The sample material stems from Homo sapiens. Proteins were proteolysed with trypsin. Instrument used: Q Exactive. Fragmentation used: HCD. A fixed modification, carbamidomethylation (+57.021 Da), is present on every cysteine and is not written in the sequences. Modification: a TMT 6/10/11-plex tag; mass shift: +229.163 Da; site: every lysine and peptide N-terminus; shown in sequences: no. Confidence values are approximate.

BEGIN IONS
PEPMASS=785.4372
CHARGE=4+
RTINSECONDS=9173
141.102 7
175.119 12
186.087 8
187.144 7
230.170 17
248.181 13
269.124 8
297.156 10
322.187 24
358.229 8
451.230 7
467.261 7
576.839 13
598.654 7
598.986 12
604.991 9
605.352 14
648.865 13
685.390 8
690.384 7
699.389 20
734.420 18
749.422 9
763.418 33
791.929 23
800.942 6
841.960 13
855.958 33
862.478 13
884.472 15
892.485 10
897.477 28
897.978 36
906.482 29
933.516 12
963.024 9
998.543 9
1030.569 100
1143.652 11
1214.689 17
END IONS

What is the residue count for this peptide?
Its length is 28 residues.

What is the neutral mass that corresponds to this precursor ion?
Neutral mass: 3137.720 Da; formula: (m/z − 1.00728) × 4.

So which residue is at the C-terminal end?
Residue: arginine (R).

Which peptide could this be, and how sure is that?
QTVNRGPGLGSTQGQTIALPAQGLIEFR
Confidence: 0.99

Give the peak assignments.
175.119 = y1 | 186.087 = internal-QG | 230.170 = cleaved tag | 297.156 = internal-PAQ | 322.187 = y2 | 358.229 = b1 | 451.230 = y3 | 467.261 = y8^2 | 576.839 = b9^2 | 605.352 = b10^2 | 648.865 = b11^2 | 690.384 = b12-18^2 | 699.389 = b12^2 | 734.420 = y6 | 763.418 = b13^2 | 791.929 = b14^2 | 855.958 = b15^2 | 862.478 = y7 | 897.477 = b16-18^2 | 897.978 = b16-18^2 M+1 | 906.482 = b16^2 | 933.516 = y8 | 963.024 = b17^2 | 998.543 = b18^2 | 1030.569 = y9 | 1143.652 = y10 | 1214.689 = y11

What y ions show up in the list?
y1, y2, y3, y6, y7, y8, y9, y10 and y11.